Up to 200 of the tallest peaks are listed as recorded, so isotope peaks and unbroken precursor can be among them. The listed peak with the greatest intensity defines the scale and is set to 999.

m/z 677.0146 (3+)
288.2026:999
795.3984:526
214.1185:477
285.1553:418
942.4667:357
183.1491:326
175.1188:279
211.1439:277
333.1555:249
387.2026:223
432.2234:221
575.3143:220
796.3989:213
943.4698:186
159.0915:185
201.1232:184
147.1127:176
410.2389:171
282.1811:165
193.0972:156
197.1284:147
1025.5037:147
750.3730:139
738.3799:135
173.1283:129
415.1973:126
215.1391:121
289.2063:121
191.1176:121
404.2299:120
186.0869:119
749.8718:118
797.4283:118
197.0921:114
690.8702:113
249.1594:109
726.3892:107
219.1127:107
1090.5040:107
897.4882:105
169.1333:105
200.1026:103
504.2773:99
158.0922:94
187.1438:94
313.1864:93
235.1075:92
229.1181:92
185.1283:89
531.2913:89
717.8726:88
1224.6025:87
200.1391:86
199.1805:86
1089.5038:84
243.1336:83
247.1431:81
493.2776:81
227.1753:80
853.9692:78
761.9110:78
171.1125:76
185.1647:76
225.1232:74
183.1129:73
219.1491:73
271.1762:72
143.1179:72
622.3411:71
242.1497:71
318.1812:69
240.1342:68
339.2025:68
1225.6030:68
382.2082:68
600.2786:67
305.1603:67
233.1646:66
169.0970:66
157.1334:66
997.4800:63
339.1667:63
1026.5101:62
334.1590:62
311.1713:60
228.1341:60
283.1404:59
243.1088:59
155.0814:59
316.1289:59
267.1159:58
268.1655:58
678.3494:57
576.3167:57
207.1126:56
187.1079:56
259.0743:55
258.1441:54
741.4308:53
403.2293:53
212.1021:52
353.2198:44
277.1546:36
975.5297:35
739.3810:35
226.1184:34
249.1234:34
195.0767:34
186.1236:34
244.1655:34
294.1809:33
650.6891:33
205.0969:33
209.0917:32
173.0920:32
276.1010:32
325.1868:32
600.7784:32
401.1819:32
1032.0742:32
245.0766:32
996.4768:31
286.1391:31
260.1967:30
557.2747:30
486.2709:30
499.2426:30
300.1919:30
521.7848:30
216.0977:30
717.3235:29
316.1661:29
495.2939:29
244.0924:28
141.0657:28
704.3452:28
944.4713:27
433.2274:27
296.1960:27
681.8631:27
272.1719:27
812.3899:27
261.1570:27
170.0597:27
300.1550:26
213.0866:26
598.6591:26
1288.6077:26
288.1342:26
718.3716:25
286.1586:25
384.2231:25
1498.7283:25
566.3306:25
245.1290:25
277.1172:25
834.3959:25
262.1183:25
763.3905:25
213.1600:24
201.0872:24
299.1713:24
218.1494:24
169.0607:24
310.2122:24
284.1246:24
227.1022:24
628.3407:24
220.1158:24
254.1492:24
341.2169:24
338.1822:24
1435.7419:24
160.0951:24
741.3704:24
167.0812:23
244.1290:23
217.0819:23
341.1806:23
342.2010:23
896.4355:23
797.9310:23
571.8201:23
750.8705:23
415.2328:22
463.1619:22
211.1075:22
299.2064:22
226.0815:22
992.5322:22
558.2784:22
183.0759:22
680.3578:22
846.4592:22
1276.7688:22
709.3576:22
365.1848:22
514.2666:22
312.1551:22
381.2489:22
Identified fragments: y1-NH3 158.0922, y1 175.1188, a2 186.1236, b2-NH3 197.0921, b2 214.1185, y4-NH3++ 244.1290, y2-NH3 271.1762, int(PLA) 282.1811, b3 285.1553, b3 iso1 286.1586, y2 288.2026, y2 iso1 289.2063, int(VPL) 310.2122, int(LAQ) 313.1864, int(AFV) 318.1812, int(NAF) 333.1555, int(NAF) iso1 334.1590, int(VPLA) 381.2489, y3 403.2293, a4 404.2299, int(PLAQ) 410.2389, b4-NH3 415.1973, int(AFVP) 415.2328, b4 432.2234, b4 iso1 433.2274, y4-H2O 486.2709, y4 504.2773, b5-NH3 514.2666, b5 531.2913, int(PLAQM[+15.9949]) 557.2747, int(PLAQM[+15.9949]) iso1 558.2784, y5 575.3143, y5 iso1 576.3167, y10-H2O++ 600.2786, y10-H2O++ iso1 600.7784, b6 628.3407, int(PLAQM[+15.9949]F) 704.3452, y13-CH4SO++ 717.8726, y13-CH4SO++ iso1 718.3716, y6 738.3799, y6 iso1 739.3810, b7 741.4308, y13++ 749.8718, y13++ iso1 750.3730, y13++ iso2 750.8705, y7 795.3984, y7 iso1 796.3989, y8 942.4667, y8 iso1 943.4698, y8 iso2 944.4713, y9-CH4SO 1025.5037, y9-CH4SO iso1 1026.5101, y9 1089.5038, y9 iso1 1090.5040, y11-CH4SO 1224.6025, y11-CH4SO iso1 1225.6030, y11 1288.6077, y13 1498.7283
Top candidate: VNAFVPLAQM[+15.9949]FGYATDLR (secure, 99%)
PTMs: oxidation on M10; Molecular formula: C93H141N23O26S; Precursor mass error: +4.0 ppm; Explained intensity: 47%; Bonds covered: 15 of 17; Observed mass: 2028.022 Da

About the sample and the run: The protease here was trypsin. Precursors were fragmented using HCD; instrument: Q Exactive.